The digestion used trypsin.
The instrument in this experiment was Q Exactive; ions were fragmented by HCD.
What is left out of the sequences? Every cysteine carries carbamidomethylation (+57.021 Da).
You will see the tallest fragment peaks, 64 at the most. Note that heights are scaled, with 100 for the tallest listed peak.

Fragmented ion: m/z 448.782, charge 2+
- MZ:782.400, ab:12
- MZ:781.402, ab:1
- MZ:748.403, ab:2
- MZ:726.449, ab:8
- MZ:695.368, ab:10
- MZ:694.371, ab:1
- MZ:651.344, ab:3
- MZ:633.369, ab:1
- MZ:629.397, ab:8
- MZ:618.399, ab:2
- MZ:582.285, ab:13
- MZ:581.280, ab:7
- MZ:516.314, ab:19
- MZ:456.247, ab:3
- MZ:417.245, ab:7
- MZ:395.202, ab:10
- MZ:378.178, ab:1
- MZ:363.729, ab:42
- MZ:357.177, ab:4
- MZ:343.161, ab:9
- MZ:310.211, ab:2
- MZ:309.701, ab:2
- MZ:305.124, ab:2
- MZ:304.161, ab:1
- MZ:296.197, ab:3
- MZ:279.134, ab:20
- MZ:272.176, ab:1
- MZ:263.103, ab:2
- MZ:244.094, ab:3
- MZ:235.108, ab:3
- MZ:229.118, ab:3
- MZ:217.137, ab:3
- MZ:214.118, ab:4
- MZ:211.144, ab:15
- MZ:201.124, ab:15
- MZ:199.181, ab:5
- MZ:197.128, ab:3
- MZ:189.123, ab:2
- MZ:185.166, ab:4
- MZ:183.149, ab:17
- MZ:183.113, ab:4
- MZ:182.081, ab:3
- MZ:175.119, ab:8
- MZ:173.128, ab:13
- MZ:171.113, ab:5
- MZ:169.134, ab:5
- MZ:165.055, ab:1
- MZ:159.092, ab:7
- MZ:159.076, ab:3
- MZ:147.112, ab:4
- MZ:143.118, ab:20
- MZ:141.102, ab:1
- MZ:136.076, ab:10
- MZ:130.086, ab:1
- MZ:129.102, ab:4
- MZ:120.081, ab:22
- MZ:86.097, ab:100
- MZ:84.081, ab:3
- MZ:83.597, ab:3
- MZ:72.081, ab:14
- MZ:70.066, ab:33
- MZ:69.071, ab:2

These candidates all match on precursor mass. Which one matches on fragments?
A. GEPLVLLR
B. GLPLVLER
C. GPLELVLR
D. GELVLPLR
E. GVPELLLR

Best fit: B
Matched b and y ions stand at 1 for A, 8 for B, 2 for C, 1 for D and 1 for E.

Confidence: 0.99
Assigned peaks:
175.12: y1
304.16: y2
417.25: y3
516.31: y4
629.40: y5
726.45: y6
363.73: y6++
171.11: b2
143.12: a2
183.15: internal LP-CO
211.14: internal LP
310.21: internal PLV
70.07: imm. P
72.08: imm. V
86.10: imm. L/I